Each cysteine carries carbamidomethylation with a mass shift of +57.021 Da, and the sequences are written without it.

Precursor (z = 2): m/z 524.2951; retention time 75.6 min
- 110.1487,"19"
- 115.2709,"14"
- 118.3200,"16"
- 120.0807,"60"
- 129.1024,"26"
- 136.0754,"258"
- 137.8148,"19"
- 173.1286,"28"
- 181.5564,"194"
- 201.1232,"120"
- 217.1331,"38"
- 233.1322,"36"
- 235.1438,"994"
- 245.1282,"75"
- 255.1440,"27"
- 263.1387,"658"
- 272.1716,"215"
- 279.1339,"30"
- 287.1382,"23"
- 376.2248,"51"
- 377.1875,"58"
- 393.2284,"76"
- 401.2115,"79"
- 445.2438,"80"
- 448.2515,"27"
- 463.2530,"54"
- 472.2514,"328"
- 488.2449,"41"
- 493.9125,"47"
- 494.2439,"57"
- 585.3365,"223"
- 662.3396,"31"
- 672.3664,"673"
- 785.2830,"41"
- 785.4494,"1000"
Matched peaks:
272.1716,y2
401.2115,y3
472.2514,y4
585.3365,y5
672.3664,y6
785.4494,y7
393.2284,y7²⁺
263.1387,b2
376.2248,b3
463.2530,b4
255.1440,y2-NH3
245.1282,b2-H2O
445.2438,b4-H2O
235.1438,a2
173.1286,internal-IS-CO
201.1232,internal-IS
136.0754,imm. Y
Hits:
#1 YVISLAEPR (99%)
Elemental formula: C48H78N12O14
Monoisotopic mass: 1046.5760 Da
Error: -0.4 ppm
Matched intensity: 86%
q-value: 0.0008
Protein match: Aspartate--tRNA ligase, cytoplasmic (Dars1, Q922B2)
Protein's organism: Mus musculus
Measured neutral mass: 1046.576 Da
Residues whose order the peaks leave open: Y1-V2, P8-R9

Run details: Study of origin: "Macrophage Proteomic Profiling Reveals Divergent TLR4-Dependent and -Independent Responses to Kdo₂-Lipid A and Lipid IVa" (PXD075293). The sample derives from Mus musculus. The sample: strain: immortalized bone-marrow-derived macrophages (iBMDM); material: cells; genotype: AOAH knockout; treatment: Pam3CSK4 priming then transfected Kdo2-lipid A (double stimulation); time: 6 h priming then 24 h transfection. The protease used was trypsin. The instrument was LTQ Orbitrap Elite, and the fragmentation method was HCD.